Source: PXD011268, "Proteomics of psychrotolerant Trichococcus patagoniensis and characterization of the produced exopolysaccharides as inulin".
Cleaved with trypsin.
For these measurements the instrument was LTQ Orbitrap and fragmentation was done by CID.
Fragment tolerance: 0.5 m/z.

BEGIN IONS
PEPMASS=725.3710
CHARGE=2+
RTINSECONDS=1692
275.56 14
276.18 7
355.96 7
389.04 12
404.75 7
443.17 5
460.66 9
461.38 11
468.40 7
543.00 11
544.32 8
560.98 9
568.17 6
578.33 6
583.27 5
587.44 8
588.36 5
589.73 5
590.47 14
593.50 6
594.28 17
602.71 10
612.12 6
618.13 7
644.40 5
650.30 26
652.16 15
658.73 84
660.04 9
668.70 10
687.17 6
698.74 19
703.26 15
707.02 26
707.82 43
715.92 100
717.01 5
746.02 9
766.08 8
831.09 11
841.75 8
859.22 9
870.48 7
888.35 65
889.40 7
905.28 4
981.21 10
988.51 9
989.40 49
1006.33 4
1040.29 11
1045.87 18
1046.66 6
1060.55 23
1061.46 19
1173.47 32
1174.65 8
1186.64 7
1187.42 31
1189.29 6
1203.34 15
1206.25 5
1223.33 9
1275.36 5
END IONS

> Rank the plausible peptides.
IIELNTNNKFED
Certainty: secure, 98%

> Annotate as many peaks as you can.
355.96 b3, 583.27 b5, 594.28 b10++, 612.12 y10++, 652.16 y5, 658.73 b11++, 668.70 y11++, 715.92 prec-H2O++, 766.08 y6, 981.21 y8, 1040.29 b9, 1187.42 b10, 1206.25 y10-NH3, 1223.33 y10